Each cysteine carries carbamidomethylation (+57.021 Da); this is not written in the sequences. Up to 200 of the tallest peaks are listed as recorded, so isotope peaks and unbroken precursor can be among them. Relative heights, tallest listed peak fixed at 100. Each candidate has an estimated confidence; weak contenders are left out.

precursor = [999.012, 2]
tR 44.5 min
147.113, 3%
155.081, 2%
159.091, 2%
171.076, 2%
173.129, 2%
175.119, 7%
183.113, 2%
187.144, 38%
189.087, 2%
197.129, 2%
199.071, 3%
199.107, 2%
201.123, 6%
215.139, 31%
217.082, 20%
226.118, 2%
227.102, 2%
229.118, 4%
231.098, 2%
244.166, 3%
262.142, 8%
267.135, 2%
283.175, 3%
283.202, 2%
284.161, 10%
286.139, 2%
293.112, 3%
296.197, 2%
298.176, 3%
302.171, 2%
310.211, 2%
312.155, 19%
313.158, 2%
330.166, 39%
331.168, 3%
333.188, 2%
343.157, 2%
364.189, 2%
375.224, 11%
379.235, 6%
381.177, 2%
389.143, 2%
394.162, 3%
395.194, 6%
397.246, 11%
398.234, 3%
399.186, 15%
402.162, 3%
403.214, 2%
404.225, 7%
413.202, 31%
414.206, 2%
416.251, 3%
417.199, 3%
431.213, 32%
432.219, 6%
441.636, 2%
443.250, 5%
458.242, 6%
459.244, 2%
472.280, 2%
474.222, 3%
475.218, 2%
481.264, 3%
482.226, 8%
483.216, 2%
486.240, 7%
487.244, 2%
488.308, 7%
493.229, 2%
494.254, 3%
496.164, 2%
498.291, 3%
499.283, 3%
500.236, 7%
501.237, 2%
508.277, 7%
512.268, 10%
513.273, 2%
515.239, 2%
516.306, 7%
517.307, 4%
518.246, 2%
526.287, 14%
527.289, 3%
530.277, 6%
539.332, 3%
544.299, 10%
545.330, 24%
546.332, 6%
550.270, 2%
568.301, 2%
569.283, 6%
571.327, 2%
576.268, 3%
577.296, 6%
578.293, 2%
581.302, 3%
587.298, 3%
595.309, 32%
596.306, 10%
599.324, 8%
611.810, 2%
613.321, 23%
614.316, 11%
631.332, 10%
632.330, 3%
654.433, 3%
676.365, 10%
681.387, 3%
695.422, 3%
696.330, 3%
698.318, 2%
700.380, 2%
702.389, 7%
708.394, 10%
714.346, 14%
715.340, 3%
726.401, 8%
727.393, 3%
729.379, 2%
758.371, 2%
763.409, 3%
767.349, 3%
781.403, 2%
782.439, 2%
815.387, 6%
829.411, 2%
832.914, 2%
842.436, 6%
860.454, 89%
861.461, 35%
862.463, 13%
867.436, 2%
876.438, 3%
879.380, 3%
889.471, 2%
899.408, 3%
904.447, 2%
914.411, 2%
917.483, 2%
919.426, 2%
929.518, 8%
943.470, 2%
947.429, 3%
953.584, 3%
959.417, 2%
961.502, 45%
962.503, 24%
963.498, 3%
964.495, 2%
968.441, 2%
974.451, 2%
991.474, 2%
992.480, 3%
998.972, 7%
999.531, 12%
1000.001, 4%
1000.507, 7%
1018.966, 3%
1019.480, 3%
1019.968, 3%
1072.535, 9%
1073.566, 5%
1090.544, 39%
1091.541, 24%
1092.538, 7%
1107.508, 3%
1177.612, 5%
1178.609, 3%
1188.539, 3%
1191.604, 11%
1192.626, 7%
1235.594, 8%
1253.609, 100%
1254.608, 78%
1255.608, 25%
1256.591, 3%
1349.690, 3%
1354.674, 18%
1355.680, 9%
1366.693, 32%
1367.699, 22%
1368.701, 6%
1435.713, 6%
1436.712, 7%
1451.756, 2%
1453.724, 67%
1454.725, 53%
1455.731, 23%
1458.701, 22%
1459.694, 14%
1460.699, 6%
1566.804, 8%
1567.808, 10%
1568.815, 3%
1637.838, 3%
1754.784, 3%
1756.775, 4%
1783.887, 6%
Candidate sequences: {"TLDTLSIYETPSMGLLDK": "99%"}
PTMs: none | Bonds covered: 15 of 17 | Protein's organism: Homo sapiens | Neutral mass: 1996.009 Da
Assignments: 147.113 -> y1+; 173.129 -> LS-CO internal; 183.113 -> LS-H2O internal; 187.144 -> a2+; 189.087 -> DT-CO internal; 197.129 -> b2-H2O+; 199.071 -> DT-H2O internal; 199.107 -> TP internal; 201.123 -> LS internal; 215.139 -> b2+; 217.082 -> DT internal; 229.118 -> LD internal; 231.098 -> ET internal; 262.142 -> y2+; 286.139 -> TPS internal; 293.112 -> YE internal; 302.171 -> a3+; 312.155 -> b3-H2O+; 313.158 -> b3-H2O+ isotope; 330.166 -> b3+; 331.168 -> b3+ isotope; 364.189 -> SIY internal; 375.224 -> y3+; 394.162 -> YET internal; 413.202 -> b4-H2O+; 414.206 -> b4-H2O+ isotope; 417.199 -> DTLS internal; 431.213 -> b4+; 432.219 -> b4+ isotope; 443.250 -> LDTL internal; 486.240 -> PSMGL internal; 487.244 -> PSMGL internal isotope; 488.308 -> y4+; 493.229 -> SIYE internal; 516.306 -> a5+; 517.307 -> a5+ isotope; 526.287 -> b5-H2O+; 527.289 -> b5-H2O+ isotope; 544.299 -> b5+; 545.330 -> y5+; 546.332 -> y5+ isotope; 599.324 -> PSMGLL internal; 613.321 -> b6-H2O+; 631.332 -> b6+; 632.330 -> b6+ isotope; 676.365 -> y6+; 726.401 -> b7-H2O+; 842.436 -> y8-H2O+; 860.454 -> y8+; 861.461 -> y8+ isotope; 862.463 -> y8+ 2nd isotope; 889.471 -> b8-H2O+; 961.502 -> y9+; 962.503 -> y9+ isotope; 963.498 -> y9+ 2nd isotope; 964.495 -> y9+ 3rd isotope; 1072.535 -> y10-H2O+; 1090.544 -> y10+; 1091.541 -> y10+ isotope; 1092.538 -> y10+ 2nd isotope; 1235.594 -> y11-H2O+; 1253.609 -> y11+; 1254.608 -> y11+ isotope; 1255.608 -> y11+ 2nd isotope; 1366.693 -> y12+; 1367.699 -> y12+ isotope; 1368.701 -> y12+ 2nd isotope; 1435.713 -> y13-H2O+; 1436.712 -> y13-H2O+ isotope; 1453.724 -> y13+; 1454.725 -> y13+ isotope; 1455.731 -> y13+ 2nd isotope; 1566.804 -> y14+; 1567.808 -> y14+ isotope; 1568.815 -> y14+ 2nd isotope

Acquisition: The sample was obtained from Homo sapiens. Precursors were fragmented using HCD.